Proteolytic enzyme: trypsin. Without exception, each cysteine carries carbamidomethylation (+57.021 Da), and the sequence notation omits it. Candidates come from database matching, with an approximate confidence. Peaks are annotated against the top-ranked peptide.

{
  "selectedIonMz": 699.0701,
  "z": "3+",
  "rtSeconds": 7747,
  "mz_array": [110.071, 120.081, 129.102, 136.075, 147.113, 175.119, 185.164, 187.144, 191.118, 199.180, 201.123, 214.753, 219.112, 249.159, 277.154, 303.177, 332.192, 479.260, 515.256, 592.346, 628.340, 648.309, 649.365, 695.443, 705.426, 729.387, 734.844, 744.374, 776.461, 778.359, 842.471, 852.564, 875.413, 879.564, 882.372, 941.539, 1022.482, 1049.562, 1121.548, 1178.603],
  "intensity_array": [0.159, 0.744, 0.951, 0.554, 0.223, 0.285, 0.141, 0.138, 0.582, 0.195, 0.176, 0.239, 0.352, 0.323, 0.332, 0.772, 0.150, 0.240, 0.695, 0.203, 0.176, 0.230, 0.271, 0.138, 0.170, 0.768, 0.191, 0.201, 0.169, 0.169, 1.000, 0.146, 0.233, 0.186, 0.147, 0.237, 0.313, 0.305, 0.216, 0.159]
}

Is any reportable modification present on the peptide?
Yes, modified as follows: oxidation on M10.

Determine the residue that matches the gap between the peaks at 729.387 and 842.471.
A gap of 113.084 fits leucine or isoleucine (L/I), residue mass 113.084.

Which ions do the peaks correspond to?
y1 +R = 175.119; y2 +Q = 303.177; y4 +PD = 515.256; y5 +I = 628.340; y6 +T = 729.387; y7 +I = 842.471; y8 +V = 941.539; b7 = 695.443; b9 +LA = 879.564; a2 = 199.180

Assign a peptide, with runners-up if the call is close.
1. LLKPSGVLAM(ox)QVITIPDQR: 0.99

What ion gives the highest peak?
m/z 842.471 corresponds to y7, i.e. the last 7 residues (ITIPDQR), charge 1+.

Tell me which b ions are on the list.
b7 and b9.

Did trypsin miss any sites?
No, none.

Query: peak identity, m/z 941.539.
m/z 941.539 is y8: the last 8 residues (VITIPDQR), charge 1+.